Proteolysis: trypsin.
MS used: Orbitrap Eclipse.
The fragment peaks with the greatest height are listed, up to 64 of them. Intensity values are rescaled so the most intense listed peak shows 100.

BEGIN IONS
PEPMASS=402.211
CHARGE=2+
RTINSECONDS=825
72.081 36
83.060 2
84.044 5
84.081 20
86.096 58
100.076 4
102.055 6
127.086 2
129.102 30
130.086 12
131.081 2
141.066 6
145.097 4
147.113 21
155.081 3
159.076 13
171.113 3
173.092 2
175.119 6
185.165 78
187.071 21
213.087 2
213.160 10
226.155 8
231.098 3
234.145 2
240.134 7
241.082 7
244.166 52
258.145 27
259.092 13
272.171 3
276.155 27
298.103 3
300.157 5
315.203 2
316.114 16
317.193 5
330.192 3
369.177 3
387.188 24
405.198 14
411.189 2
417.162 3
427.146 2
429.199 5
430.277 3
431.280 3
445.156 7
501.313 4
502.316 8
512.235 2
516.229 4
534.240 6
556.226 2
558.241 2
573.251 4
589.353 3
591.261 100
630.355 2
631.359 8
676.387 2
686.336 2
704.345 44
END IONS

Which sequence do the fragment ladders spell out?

The neutral mass of the precursor (m/z 402.211, 2+) is 802.407 Da.

With water plus a proton (19.018) as the starting point, the y ladder from the C-terminus reads:
y1 147.113: +128.095 = K
y2 276.155: +129.042 = E
y3 405.198: +129.043 = E
y4 534.240: +129.042 = E
y5 591.261: +57.021 = G
y6 704.345: +113.084 = L/I
How far from the last y ion to MH+? 99.07 = V

VLGEEEK, calculated mass 802.407 Da, is the peptide that was matched. Telling L from I takes more than these masses.

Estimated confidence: very strong
Peak labels:
m/z 72.081: Imm-V
m/z 84.044: Imm-E-H2O
m/z 84.081: Imm-K-NH3
m/z 86.096: Imm-L/I
m/z 102.055: Imm-E
m/z 129.102: y1-H2O
m/z 130.086: y1-NH3
m/z 147.113: y1
m/z 159.076: GE-CO internal
m/z 171.113: LG internal
m/z 185.165: a2
m/z 187.071: GE internal
m/z 213.160: b2
m/z 231.098: EE-CO internal
m/z 241.082: EE-H2O internal
m/z 258.145: y2-H2O
m/z 259.092: EE internal
m/z 276.155: y2
m/z 298.103: GEE-H2O internal
m/z 300.157: LGE internal
m/z 316.114: GEE internal
m/z 387.188: y3-H2O
m/z 405.198: y3
m/z 429.199: LGEE internal
m/z 445.156: GEEE internal
m/z 516.229: y4-H2O
m/z 534.240: y4
m/z 573.251: y5-H2O
m/z 591.261: y5
m/z 686.336: y6-H2O
m/z 704.345: y6